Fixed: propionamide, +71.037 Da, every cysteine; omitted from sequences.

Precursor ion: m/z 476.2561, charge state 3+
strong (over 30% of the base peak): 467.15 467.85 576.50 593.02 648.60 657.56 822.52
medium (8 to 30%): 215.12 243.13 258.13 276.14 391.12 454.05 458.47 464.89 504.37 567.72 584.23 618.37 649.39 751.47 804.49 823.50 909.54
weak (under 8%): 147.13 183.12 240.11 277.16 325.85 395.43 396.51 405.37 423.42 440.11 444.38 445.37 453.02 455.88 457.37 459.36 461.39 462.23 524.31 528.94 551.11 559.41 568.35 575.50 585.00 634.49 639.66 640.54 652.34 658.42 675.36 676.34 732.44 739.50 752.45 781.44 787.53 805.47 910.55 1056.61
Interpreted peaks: 147.13 [y1 +K], 276.14 [y2 +E], 391.12 [y3 +D], 504.37 [y4 +L], 618.37 [y5 +N], 732.44 [y6 +N], 1056.61 [y9 +PIN], 528.94 [y9++], 593.02 [y10++ +K], 657.56 [y11++ +E], 243.13 [b2 +IE], 405.37 [b7++], 576.50 [b10++ +NLD], 258.13 [y2-H2O], 648.60 [y11-H2O++], 215.12 [a2], 567.72 [b10-H2O++ or b10-NH3++], 584.23 [y10-H2O++ or y10-NH3++]
Assignment: IEKPINNNLDEK 99%
Calculated monoisotopic mass: 1425.7464 Da
Mass error: +0.1 ppm
Explained intensity: 48%
Bonds covered: 9 of 11
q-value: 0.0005
From protein: Sporulation protein (CD630_27170, Q183F0)
Protein positions: 528-539
Precursor neutral mass: 1425.746 Da

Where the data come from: In terms of species, the sample is from Clostridioides difficile 630. Recorded for this sample: strain: 630Δerm; material: cells; extract: cytosolic protein fraction; medium: brain heart infusion (BHI) complex medium; time: late exponential phase; internal standard: 15N-labelled cells grown on 15N-CDCM. Proteolytic enzyme: trypsin. The fragmentation method was CID, and the measurements were made on LTQ Orbitrap Velos. The fragment scans are low resolution (about ±0.5 m/z).